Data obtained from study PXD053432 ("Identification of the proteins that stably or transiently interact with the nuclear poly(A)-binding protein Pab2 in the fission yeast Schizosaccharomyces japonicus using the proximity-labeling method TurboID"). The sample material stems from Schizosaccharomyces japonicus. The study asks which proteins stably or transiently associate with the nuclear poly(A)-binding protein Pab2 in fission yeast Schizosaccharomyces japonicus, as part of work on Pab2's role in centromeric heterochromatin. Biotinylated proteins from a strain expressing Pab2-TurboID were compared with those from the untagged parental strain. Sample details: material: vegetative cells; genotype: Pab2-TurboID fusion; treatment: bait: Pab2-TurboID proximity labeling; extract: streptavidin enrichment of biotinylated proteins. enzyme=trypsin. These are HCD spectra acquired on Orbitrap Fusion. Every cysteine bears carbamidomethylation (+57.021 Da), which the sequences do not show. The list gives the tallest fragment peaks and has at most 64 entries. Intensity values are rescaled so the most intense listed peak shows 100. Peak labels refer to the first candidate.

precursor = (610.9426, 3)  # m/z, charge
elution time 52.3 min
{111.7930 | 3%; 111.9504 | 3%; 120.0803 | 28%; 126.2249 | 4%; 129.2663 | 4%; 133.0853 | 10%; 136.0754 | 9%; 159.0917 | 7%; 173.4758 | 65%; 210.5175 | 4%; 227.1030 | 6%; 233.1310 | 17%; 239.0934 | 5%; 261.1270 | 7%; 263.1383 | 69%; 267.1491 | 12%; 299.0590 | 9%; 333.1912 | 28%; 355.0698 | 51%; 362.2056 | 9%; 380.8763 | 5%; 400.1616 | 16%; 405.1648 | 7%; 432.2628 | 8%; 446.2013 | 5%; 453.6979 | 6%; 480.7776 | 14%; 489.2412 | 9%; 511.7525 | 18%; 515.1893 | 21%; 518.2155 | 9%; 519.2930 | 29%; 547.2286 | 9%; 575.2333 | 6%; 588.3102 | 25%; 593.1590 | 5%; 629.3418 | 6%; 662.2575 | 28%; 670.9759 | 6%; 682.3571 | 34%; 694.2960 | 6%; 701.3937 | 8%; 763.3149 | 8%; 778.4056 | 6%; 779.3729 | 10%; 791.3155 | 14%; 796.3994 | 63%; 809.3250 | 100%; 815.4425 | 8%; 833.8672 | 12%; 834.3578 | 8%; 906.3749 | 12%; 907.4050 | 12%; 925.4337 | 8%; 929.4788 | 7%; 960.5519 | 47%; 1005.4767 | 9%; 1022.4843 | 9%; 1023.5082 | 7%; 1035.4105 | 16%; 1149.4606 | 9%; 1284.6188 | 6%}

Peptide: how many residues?
A total of 14 residues.

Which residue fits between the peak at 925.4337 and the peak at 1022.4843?
The residue mass of proline (P) is 97.0528, which matches the gap of 97.0506.

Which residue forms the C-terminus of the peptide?
Lysine, symbol K.

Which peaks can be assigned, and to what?
y(2) (333.1912), y(3) (432.2628), y(4) (519.2930), y(5) (682.3571), y(6) (796.3994), y(7) (925.4337), y(8) (1022.4843), y(8)^2+ (511.7525), b(4) (547.2286), b(5) (694.2960), b(6) (809.3250), b(6)^2+ (405.1648), b(7) (906.3749), b(7)^2+ (453.6979), b(8) (1035.4105), b(8)^2+ (518.2155), b(9) (1149.4606), b(9)^2+ (575.2333), y(6)-17 (779.3729), y(8)-17 (1005.4767), b(6)-18 (791.3155), b(13)-18^2+ (833.8672), b(13)-17^2+ (834.3578), a(2) (267.1491), int(PE) (227.1030), int(FDH) (400.1616), int(DHFD) (515.1893), immonium F (120.0803), immonium Y (136.0754), immonium W (159.0917)

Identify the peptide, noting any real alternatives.
FFDHFDPENYSVWK - very strong, 99%

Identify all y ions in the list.
y2, y3, y4, y5, y6, y7 and y8.

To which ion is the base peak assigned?
The m/z 809.3250 peak is b(6), meaning the first 6 residues (FFDHFD), charge 1+.

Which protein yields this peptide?
Translation elongation factor EF-1 gamma subunit (SJAG_02017, B6JZH7), residues 282 to 295.